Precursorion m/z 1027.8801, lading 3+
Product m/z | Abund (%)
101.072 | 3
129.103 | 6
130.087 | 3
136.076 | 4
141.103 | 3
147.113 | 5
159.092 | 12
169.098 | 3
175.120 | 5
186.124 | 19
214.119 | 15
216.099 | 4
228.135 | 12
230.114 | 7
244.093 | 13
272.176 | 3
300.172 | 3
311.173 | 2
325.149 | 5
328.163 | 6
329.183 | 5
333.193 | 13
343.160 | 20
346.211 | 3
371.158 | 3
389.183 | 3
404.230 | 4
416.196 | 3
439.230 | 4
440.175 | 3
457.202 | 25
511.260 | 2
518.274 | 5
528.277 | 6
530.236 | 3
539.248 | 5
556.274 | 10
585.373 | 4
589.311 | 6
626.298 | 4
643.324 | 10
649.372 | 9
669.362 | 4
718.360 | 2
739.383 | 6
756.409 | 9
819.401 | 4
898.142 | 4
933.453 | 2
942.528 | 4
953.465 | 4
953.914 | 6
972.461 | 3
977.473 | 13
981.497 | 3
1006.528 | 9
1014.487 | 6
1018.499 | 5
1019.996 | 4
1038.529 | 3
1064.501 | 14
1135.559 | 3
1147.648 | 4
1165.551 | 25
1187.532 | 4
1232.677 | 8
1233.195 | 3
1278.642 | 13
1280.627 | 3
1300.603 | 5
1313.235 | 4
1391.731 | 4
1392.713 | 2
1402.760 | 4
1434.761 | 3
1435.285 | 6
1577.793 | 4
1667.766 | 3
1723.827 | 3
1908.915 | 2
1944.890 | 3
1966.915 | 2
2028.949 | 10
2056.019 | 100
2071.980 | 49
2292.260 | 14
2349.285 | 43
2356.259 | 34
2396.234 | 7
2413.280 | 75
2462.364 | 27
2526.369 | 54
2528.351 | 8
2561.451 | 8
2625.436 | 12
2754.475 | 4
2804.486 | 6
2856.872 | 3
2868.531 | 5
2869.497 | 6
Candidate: NVNEVIGPALIGRDELKQEELDTLM(+15.99)LR, 90%
Chemical formula: C132H225N37O45S | Monoisotopic mass: 3080.6176 Da | Intensity explained: 48% | Cleavages seen: 12 of 26 | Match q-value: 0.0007 | Protein match: phosphopyruvate hydratase (Tb10.70.4740, Q38BV6) | Species: Trypanosoma brucei | Order taken from the database: N1-V2, P8-I11, G12-L16, K17-Q18, E20-D22, T23-L26
Peak annotations: y1 at 175.12, y5 at 649.37, y8 at 1006.53, y9 at 1135.56, y11 at 1391.73, y16 2+ at 981.50, y20 at 2356.26, y21 at 2413.28, y22 at 2526.37, y23 at 2625.44, y23 2+ at 1313.24, y24 at 2754.48, y25 at 2868.53, y25 2+ at 1434.76, b2 at 214.12, b3 at 328.16, b4 at 457.20, b5 at 556.27, b6 at 669.36, y5-CH4SO at 585.37, y8-CH4SO at 942.53, y20-CH4SO at 2292.26, y21-CH4SO at 2349.29, y21-NH3 at 2396.23, y22-CH4SO at 2462.36, y23-CH4SO at 2561.45, y25-CH4SO 2+ at 1402.76, b4-NH3 at 440.18, b5-NH3 at 539.25, a2 at 186.12, a3 at 300.17, a5 at 528.28, internal VNE-H2O at 325.15, internal VNE at 343.16, imm. Q at 101.07

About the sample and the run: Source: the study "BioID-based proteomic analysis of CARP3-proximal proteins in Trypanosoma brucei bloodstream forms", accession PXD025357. The biological material was derived from Trypanosoma brucei. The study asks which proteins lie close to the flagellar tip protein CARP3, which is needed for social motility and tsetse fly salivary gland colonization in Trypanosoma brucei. Recorded for this sample: material: cells; time: bloodstream form. Proteolysis was carried out with trypsin. MS/MS acquired on Q Exactive. Fragment m/z values are singly charged equivalents where a charge could be assigned, and as recorded otherwise.